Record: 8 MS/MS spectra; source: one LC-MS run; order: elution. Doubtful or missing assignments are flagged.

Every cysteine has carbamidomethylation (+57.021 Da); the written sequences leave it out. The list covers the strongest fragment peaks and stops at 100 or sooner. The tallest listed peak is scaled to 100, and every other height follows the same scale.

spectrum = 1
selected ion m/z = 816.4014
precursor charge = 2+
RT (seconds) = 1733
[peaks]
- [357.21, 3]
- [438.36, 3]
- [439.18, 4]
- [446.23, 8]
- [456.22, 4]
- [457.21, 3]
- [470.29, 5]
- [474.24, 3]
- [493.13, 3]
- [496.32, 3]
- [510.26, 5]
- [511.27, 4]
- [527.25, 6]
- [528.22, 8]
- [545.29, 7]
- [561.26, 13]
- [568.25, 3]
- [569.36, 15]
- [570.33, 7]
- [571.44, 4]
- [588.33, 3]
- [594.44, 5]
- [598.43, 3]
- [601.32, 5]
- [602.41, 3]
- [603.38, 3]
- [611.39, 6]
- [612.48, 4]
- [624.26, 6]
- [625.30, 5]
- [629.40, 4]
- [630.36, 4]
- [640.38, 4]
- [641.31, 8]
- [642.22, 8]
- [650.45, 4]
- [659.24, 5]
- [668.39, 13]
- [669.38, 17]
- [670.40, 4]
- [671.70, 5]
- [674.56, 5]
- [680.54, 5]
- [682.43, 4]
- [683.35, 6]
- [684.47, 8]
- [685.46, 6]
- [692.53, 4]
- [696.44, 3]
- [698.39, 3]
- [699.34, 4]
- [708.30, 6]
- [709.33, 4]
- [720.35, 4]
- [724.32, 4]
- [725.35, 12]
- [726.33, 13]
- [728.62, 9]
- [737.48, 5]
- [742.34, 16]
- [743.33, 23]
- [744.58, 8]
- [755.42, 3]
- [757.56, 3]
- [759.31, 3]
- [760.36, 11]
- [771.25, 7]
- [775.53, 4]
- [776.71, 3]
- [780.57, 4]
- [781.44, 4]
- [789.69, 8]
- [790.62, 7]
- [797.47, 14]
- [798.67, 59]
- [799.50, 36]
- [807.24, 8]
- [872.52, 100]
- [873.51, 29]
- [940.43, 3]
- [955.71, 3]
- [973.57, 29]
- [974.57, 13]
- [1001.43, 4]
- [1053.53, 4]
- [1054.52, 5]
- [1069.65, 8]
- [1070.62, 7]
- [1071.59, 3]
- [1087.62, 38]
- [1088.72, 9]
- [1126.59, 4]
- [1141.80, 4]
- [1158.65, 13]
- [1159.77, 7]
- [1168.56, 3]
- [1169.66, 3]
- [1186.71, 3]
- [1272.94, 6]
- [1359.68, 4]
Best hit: GTNSNANTPTLDSLAR
Conf.: 99%
Alternative assignments: none close
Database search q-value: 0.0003
Ions assigned:
456.22 b5-H2O
474.24 b5
527.25 b6-H2O
528.22 b6-NH3
545.29 b6
561.26 y5
641.31 b7-H2O
659.24 b7
674.56 y6
728.62 y14-H2O^2
742.34 b8-H2O
743.33 b8-NH3
760.36 b8
775.53 y7
872.52 y8
873.51 y8 iso1
940.43 b10-H2O
973.57 y9
974.57 y9 iso1
1053.53 b11-H2O
1054.52 b11-NH3
1069.65 y10-H2O
1071.59 b11
1087.62 y10
1088.72 y10 iso1
1158.65 y11
1159.77 y11 iso1
1168.56 b12-H2O
1169.66 b12-H2O iso1
1186.71 b12
1359.68 y13

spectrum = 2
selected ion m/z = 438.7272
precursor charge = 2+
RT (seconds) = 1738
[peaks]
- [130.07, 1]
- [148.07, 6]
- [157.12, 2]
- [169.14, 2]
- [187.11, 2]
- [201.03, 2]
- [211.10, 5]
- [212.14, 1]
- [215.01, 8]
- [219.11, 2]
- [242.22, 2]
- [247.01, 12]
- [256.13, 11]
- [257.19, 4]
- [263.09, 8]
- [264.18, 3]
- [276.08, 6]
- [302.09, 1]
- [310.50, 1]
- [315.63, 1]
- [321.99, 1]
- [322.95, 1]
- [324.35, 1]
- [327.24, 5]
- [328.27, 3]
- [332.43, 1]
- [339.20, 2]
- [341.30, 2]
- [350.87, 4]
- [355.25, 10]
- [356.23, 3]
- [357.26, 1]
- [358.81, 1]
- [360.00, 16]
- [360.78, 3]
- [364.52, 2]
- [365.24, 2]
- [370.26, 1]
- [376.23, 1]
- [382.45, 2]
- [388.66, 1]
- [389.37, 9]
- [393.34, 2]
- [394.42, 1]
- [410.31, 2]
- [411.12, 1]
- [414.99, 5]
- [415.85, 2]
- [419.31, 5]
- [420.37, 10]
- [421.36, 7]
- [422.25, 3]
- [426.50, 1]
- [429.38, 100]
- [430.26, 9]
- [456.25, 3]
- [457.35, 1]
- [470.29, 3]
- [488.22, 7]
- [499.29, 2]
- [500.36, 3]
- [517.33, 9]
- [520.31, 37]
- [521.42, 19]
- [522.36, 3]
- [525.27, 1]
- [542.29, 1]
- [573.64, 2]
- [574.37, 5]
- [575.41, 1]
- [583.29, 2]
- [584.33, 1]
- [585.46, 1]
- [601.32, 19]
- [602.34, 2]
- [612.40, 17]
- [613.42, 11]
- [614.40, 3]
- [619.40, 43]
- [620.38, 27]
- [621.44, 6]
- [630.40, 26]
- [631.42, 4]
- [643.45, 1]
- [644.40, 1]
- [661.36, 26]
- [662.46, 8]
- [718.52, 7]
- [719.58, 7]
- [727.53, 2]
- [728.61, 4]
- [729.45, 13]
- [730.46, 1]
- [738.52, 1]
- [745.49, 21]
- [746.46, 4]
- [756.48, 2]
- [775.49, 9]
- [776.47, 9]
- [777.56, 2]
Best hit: MDLQLKE
Conf.: 99%
Alternative assignments: none close
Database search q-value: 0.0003
Ions assigned:
148.07 y1
219.11 a2
247.01 b2
389.37 y3
429.38 parent-H2O^2
470.29 b4-H2O
488.22 b4
500.36 y4-NH3
517.33 y4
583.29 b5-H2O
601.32 b5
602.34 b5 iso1
612.40 y5-H2O
630.40 y5
631.42 y5 iso1
729.45 b6
730.46 b6 iso1
745.49 y6
746.46 y6 iso1

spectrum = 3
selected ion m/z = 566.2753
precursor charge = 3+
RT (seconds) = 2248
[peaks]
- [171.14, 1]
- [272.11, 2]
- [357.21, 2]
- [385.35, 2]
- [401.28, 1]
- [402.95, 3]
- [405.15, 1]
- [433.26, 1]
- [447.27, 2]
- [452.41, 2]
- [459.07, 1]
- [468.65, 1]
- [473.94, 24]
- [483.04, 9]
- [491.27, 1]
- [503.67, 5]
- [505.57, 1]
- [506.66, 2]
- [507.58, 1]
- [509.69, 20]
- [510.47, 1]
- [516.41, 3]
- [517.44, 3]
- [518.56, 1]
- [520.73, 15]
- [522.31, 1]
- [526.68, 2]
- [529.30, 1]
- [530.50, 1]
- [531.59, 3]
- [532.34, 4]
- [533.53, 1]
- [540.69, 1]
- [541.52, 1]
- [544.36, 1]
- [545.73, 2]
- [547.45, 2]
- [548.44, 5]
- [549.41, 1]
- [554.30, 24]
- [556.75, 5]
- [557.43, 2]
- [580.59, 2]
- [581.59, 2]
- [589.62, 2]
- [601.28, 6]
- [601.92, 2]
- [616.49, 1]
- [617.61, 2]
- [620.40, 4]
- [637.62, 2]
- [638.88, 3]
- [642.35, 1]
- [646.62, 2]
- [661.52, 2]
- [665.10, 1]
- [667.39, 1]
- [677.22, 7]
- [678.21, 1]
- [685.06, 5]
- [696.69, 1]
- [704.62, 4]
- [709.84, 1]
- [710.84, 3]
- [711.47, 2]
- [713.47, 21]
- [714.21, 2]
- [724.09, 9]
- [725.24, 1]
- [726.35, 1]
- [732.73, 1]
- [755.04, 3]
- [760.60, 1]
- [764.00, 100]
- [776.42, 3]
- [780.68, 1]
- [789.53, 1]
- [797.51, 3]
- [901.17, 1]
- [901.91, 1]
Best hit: GITGENLHVDSGFHIT
Conf.: 98%
Alternative assignments: none close
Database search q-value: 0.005
Ions assigned:
272.11 b3
483.04 b14-H2O^3
509.69 y14^3 or b10-H2O^2
520.73 b15-H2O^3
554.30 b6-H2O or y10-H2O^2
620.40 y11^2
685.06 y12^2
713.47 y13^2
724.09 b14-H2O^2
764.00 y14^2
776.42 y7

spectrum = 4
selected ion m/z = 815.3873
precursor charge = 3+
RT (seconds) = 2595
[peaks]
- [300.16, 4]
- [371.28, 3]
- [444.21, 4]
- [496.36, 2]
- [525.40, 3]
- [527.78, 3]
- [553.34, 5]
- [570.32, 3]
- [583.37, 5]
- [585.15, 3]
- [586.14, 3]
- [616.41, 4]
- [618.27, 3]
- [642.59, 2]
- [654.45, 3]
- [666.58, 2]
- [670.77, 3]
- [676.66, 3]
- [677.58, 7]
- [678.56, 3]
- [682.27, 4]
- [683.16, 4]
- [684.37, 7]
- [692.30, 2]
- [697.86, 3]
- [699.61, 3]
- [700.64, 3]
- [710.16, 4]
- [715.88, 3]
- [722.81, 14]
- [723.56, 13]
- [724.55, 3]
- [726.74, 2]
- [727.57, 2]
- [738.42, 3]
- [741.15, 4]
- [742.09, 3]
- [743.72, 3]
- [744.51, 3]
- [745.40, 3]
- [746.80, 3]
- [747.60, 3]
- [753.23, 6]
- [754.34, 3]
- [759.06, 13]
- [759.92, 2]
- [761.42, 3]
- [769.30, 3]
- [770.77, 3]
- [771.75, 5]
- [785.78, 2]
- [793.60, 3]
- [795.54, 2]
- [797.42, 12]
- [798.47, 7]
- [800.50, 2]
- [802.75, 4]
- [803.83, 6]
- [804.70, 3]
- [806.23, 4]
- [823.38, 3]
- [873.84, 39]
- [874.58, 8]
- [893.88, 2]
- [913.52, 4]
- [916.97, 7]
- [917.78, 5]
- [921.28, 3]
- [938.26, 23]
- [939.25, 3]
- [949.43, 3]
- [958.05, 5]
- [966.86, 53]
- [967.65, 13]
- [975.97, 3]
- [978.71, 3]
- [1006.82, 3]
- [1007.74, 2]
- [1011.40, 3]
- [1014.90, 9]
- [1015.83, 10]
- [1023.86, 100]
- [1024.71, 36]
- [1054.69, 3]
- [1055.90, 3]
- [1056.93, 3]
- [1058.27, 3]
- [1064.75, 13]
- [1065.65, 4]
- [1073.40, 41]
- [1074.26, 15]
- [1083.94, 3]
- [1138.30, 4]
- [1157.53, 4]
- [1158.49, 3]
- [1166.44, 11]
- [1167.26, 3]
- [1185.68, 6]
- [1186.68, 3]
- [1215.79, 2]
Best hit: LGQVN(+0.98)GETQYALDYFKQESPR
Conf.: 70%
Alternative assignments: LGQ(+0.98)VNGETQYALDYFKQESPR, probability 25%
Ions assigned for the leading candidate:
570.32 b6
616.41 y5
744.51 y6
759.06 y12^2
800.50 b8
873.84 y14^2
874.58 y7-NH3
938.26 y15^2
966.86 y16^2
1014.90 y17-H2O^2
1023.86 y17^2
1064.75 y18-H2O^2
1073.40 y18^2
1166.44 y20^2

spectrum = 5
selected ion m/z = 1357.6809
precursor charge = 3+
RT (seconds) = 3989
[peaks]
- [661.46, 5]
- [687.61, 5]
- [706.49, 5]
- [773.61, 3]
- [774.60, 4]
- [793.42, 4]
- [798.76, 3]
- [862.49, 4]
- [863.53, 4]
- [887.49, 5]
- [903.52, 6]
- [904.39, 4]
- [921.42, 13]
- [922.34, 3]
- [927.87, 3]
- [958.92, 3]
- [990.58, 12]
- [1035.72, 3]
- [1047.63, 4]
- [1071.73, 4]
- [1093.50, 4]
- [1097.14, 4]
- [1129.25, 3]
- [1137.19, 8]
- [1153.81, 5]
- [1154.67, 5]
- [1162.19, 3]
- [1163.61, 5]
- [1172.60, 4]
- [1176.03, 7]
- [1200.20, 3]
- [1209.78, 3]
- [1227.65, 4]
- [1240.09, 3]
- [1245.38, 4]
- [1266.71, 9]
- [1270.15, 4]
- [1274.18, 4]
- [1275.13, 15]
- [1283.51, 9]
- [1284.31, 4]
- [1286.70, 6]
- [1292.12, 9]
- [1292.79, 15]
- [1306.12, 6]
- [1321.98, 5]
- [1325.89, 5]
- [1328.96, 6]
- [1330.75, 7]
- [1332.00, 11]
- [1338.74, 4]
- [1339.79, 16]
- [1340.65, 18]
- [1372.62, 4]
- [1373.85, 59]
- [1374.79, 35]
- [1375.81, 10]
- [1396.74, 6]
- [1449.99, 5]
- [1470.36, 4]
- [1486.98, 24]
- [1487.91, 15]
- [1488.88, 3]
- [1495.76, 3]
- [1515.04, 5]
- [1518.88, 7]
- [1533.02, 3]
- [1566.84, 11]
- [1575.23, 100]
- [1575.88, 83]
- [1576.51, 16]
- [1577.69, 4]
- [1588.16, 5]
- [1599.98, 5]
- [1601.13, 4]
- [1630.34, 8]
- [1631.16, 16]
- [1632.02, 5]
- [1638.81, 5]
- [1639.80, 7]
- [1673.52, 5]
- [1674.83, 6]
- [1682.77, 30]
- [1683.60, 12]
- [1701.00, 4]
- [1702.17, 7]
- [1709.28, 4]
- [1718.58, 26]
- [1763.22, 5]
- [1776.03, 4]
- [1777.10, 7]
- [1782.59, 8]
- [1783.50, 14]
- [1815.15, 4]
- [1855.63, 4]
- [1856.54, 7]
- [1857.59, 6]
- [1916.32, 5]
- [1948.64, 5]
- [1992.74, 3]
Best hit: MNIFEASQPNFLEQLDLSKYTLLPN(+0.98)TAGASTAEEAVR selected as M+1
Conf.: 85%
Alternative assignments: none close
Ions assigned:
706.49 b6
793.42 b7
862.49 y8
903.52 b8-H2O
921.42 b8
922.34 b8 iso1
990.58 y10
1097.14 y21^2
1154.67 y22^2
1275.13 y24^2
1283.51 b22-H2O^2
1292.12 b22^2
1339.79 y25^2 or b23-H2O^2
1575.23 y29^2
1682.77 y31^2
1718.58 y32^2
1856.54 y34^2
1948.64 b36^2

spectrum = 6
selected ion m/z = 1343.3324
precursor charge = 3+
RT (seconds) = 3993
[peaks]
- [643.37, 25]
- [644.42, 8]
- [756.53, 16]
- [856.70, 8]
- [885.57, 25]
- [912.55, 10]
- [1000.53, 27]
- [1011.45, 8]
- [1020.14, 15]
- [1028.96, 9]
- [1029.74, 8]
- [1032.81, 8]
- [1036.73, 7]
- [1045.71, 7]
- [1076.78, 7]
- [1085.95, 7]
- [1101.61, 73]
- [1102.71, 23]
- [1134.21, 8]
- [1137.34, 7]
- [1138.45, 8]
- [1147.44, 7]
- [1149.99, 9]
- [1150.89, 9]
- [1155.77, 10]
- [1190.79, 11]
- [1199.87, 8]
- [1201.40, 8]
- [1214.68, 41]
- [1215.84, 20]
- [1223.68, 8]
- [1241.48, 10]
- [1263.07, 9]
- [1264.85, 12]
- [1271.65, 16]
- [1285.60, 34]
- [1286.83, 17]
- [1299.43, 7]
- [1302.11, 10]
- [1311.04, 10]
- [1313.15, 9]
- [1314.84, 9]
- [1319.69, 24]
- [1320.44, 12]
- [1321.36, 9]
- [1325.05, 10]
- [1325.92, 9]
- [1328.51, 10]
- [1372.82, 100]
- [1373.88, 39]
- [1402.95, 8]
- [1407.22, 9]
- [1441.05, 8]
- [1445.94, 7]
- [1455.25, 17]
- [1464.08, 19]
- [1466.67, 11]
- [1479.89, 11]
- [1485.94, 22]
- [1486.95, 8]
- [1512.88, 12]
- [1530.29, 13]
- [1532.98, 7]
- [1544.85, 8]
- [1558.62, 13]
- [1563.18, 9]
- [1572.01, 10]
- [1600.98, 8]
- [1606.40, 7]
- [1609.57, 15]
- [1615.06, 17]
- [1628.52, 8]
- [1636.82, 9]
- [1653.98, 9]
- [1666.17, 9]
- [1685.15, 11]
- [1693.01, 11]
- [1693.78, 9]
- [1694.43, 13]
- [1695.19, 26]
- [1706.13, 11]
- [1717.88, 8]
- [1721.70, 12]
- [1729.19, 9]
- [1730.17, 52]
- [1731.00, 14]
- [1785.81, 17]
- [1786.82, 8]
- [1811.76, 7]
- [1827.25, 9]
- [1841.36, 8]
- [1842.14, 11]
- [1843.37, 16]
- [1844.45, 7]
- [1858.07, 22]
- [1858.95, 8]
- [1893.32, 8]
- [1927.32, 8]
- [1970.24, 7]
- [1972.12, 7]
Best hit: ELVVQAGNTGTQDKATDLQSIQDEISALTDEIDGISN(-17.03)R
Conf.: 65%
Alternative assignments: none close
Ions assigned:
912.55 b9
1076.78 b21-H2O^2
1149.99 b22^2
1263.07 y36^3 or b24-H2O^2
1271.65 b24^2
1328.51 b25^2
1464.08 b28^2
1479.89 y27^2
1512.88 b15
1530.29 y28^2
1563.18 b30-H2O^2
1572.01 b30^2
1609.57 y30^2
1693.01 b32^2
1695.19 y32^2
1729.19 b17
1730.17 y33^2
1842.14 b18
1970.24 b19
1972.12 y18

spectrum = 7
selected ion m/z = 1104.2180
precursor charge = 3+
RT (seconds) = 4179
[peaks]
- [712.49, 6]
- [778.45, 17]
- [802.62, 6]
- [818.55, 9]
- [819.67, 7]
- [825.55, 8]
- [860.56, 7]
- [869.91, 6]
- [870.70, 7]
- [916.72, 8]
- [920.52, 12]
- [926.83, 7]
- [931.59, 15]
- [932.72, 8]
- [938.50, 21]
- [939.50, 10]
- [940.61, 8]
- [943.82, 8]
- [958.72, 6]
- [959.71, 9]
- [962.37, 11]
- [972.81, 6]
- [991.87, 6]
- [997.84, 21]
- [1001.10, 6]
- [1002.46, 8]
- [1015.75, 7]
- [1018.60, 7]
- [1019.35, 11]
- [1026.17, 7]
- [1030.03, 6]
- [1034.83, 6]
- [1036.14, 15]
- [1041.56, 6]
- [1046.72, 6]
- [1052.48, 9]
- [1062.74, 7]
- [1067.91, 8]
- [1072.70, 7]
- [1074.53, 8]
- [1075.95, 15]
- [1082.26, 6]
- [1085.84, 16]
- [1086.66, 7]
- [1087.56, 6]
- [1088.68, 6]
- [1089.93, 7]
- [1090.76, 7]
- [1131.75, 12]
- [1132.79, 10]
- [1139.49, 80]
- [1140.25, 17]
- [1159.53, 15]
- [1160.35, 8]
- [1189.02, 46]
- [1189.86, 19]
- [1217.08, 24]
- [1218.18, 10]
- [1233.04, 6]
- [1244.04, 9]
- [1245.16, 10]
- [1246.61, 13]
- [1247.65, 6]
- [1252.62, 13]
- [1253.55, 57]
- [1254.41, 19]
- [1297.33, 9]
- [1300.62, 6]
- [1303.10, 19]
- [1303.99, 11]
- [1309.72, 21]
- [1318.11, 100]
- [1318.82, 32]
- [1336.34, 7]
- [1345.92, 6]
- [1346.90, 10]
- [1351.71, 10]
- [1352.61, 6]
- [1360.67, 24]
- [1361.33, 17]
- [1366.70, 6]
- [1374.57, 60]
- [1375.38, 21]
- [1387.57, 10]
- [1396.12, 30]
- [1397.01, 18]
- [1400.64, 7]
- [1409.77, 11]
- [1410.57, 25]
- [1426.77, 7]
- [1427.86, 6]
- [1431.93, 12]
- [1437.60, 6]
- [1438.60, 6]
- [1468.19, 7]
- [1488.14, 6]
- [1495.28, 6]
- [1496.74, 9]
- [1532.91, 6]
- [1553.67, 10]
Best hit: GFDGDALEEVGAIIALALKN(+0.98)HEDEGKLEEAR
Conf.: 65%
Alternative assignments: none close
Ions assigned:
802.62 y7
931.59 y8
932.72 y8 iso1
962.37 y17^2
1019.35 y18^2
1075.95 y19^2
1139.49 y21^2
1189.02 y22^2
1253.55 y23^2
1318.11 y24^2
1374.57 y25^2
1387.57 b14
1410.57 y26^2 or y12-NH3
1496.74 y28^2
1553.67 y29^2 or b16-H2O

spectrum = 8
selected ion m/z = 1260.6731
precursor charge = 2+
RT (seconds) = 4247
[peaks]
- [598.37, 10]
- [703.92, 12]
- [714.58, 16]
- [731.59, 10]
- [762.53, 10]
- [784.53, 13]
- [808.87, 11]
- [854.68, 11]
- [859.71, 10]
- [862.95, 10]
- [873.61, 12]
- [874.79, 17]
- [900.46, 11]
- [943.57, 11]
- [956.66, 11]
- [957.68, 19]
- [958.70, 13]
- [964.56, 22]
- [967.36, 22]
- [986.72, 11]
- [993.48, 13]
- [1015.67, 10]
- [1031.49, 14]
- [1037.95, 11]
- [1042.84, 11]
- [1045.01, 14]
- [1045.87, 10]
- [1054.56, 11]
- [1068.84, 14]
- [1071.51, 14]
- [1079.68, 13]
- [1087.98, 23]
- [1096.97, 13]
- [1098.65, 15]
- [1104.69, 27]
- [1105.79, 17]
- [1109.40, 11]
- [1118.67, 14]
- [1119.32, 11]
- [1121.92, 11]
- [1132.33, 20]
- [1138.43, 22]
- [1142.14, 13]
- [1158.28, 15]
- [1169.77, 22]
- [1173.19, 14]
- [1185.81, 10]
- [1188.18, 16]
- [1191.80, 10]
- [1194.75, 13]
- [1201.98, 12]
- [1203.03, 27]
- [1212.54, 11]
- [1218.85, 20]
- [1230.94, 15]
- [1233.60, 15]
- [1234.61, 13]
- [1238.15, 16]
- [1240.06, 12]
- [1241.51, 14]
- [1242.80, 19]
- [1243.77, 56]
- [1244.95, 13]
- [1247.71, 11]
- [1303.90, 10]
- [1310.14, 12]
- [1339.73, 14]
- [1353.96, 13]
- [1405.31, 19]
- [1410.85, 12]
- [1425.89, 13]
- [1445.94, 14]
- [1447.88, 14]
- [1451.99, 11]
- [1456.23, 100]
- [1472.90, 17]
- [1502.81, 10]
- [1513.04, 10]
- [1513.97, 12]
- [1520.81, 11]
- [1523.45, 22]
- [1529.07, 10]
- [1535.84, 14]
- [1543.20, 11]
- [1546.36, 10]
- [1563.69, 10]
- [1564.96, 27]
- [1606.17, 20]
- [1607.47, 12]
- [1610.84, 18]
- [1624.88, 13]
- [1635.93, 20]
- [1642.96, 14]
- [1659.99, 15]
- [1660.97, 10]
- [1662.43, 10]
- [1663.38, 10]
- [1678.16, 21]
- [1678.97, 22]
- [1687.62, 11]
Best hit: GDFLAVQEIARTIKNCSVTGLAR selected as M+1
Conf.: 60%
Alternative assignments: none close
Ions assigned:
1218.85 y11
1659.99 y15
1660.97 y15 iso1

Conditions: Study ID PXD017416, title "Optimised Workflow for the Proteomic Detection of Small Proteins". Sample source (organism): Bacillus subtilis subsp. subtilis str. 168. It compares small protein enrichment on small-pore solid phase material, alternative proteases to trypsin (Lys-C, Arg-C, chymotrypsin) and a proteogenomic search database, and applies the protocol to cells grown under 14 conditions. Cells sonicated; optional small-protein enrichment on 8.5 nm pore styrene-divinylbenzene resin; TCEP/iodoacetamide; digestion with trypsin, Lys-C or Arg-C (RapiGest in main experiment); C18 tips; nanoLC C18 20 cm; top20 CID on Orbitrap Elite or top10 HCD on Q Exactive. Sample conditions: strain: 168 trp+; material: cells (intracellular proteins); extract: Arg-C digest; method: LTQ Orbitrap Elite, CID. The proteins underwent trypsin digestion. Fragmentation technique: CID. Expect fragment mass errors of up to 0.5 m/z.